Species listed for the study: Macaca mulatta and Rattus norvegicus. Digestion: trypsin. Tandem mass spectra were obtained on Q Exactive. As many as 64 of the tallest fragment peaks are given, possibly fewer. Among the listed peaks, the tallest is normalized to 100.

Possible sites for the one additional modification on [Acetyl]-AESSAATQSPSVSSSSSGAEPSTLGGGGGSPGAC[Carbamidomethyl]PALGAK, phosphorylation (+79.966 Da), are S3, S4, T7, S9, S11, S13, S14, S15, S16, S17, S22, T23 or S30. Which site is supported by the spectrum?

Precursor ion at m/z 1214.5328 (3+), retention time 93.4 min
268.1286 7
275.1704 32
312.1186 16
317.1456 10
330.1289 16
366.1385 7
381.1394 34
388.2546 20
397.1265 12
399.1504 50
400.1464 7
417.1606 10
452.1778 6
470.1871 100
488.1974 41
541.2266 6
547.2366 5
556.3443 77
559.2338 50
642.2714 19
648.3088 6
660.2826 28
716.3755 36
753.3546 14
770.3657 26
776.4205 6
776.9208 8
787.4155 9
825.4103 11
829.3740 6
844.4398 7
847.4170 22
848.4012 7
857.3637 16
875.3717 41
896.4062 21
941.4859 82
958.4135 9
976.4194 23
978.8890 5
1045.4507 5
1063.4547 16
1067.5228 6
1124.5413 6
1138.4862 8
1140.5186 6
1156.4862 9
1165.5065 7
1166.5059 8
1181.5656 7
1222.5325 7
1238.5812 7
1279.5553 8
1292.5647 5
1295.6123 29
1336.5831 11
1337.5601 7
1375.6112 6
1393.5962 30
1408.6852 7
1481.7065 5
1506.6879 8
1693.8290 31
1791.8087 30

S30 fits y14 at 1279.5553, y16 at 1393.5962 and y17 at 1506.6879; the alternative, T23, fails to. Judged by y14 at 1279.5553, y16 at 1393.5962 and y17 at 1506.6879, the fit is to S30 and not to S22. The evidence from y20++ at 896.4062, y16 at 1393.5962 and y20 at 1791.8087 fits S30 and not S17. The site is S30, that is, [Acetyl]-AESSAATQSPSVSSSSSGAEPSTLGGGGGS[Phospho]PGAC[Carbamidomethyl]PALGAK.

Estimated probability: 0.99
Fragment matches:
- 470.1871: b5-H2O
- 941.4859: y10
- 556.3443: y6
- 399.1504: b4-H2O
- 559.2338: b6
- 488.1974: b5
- 875.3717: b9
- 716.3755: y7
- 275.1704: y3
- 1693.8290: y20-H3PO4
- 1393.5962: y16
- 1791.8087: y20
- 1295.6123: y16-H3PO4
- 660.2826: b7
- 847.4170: y20-H3PO4++
- 896.4062: y20++
- 388.2546: y4
- 642.2714: b7-H2O
- 330.1289: b3
- 857.3637: b9-H2O
- 312.1186: b3-H2O
- 317.1456: internal-TQS
- 417.1606: b4
- 787.4155: y8
- 1166.5059: y12 isotope
- 1279.5553: y14
- 1506.6879: y17
- 1165.5065: y12
- 1222.5325: y13
- 844.4398: y9
- 1181.5656: y14-H3PO4
- 1408.6852: y17-H3PO4
- 648.3088: y16-H3PO4++
- 541.2266: b6-H2O
- 1124.5413: y13-H3PO4
- 1140.5186: b12-H2O
- 1375.6112: y31-NH3++
- 1067.5228: y12-H3PO4